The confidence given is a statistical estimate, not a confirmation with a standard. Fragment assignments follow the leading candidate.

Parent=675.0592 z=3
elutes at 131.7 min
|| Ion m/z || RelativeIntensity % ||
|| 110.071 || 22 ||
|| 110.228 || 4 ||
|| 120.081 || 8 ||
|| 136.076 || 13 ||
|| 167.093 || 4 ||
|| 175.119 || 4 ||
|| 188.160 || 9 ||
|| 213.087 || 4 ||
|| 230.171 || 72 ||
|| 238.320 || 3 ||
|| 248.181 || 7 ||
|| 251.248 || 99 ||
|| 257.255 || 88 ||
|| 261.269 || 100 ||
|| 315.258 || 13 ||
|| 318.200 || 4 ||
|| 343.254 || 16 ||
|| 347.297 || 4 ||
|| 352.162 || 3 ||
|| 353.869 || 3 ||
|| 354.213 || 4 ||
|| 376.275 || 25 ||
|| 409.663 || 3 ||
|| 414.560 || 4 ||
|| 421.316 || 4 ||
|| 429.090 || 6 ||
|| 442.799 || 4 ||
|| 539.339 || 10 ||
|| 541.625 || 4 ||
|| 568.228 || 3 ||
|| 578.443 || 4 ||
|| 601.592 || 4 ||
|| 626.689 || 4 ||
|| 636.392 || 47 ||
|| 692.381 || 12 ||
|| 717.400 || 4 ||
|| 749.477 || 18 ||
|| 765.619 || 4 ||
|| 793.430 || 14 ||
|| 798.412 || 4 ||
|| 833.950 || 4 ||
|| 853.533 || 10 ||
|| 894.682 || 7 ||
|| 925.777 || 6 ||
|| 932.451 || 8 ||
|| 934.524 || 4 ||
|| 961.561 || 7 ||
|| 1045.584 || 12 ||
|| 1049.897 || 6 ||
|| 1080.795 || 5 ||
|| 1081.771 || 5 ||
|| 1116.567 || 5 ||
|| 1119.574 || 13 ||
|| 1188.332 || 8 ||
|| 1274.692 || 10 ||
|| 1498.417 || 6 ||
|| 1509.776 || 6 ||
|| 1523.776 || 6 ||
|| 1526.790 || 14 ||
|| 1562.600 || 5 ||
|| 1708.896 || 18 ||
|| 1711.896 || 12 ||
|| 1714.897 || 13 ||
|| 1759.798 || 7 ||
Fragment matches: 376.28 (y1), 539.34 (y2), 636.39 (y3), 749.48 (y4), 961.56 (y6), 343.25 (b1), 692.38 (b4), 793.43 (b5), 1274.69 (b9), 1045.58 (b7-NH3), 315.26 (a1), 136.08 (imm Y), 230.17 (cleaved tag)
Best hit: (tmt)-IYGETLRPDIPYK(tmt), very high, 99%
Formula: C89[13C]8H153N19[15N]2O25 | Monoisotopic mass: 2022.1556 Da | Bonds covered: 8 of 12 | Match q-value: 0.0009 | Protein match: Afadin (MGAL_10B022102, A0A8B6GTV6) | Position in protein: 162-174 | Organism: Mytilus galloprovincialis | Neutral mass: 2022.156 Da | Order taken from the database: Y2-E4, L6-R7, P8-D9

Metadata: The sample was prepared from Mytilus galloprovincialis. The sample: run type: fraction series; material: gills; mixed conditions: control, solvent control (acetone) and TDCPP 10 µg/L at 7 and 28 days; extract: high pH reversed-phase peptide fraction; fraction: fraction 5. Protease: trypsin. Instrument of acquisition: LTQ Orbitrap Elite.